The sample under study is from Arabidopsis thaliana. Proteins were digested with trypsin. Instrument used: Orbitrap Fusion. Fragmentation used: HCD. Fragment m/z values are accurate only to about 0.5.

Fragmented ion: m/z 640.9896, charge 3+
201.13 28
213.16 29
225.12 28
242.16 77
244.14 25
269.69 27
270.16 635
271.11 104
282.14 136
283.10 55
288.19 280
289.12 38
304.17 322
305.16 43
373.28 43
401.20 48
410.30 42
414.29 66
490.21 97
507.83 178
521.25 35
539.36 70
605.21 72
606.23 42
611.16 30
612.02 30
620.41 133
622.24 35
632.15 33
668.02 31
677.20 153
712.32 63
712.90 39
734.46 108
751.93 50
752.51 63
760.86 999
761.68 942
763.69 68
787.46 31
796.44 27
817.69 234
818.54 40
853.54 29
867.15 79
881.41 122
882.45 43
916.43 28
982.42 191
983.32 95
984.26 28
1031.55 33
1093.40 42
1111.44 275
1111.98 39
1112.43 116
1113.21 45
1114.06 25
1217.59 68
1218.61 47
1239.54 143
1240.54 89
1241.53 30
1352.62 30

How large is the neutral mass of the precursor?
The value is 1919.947 Da, the product of (m/z − 1.00728) and 3.

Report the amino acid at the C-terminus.
It is arginine (R).

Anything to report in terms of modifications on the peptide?
Negative.

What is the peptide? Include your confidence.
STVIPAIKETFEDADER
Confidence: 99%

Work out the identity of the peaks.
- y13^2, 760.86
- b3-H2O, 270.16
- y2, 304.17
- b3, 288.19
- y9, 1111.44
- y14^2, 817.69
- y8, 982.42
- y13^3, 507.83
- y11^2, 677.20
- y10, 1239.54
- y10^2, 620.41
- y7, 881.41
- y6, 734.46
- y4, 490.21
- y8 13C, 983.32
- y10 13C, 1240.54
- y15^2, 867.15
- y5, 605.21
- y12^2, 712.32
- a4, 373.28
- y7 13C, 882.45
- y11, 1352.62

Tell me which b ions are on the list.
b3.

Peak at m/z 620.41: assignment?
Ion y10^2 is the peak at m/z 620.41: the last 10 residues (KETFEDADER), charge 2+.

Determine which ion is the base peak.
The m/z 760.86 peak is y13^2, meaning the last 13 residues (PAIKETFEDADER), charge 2+.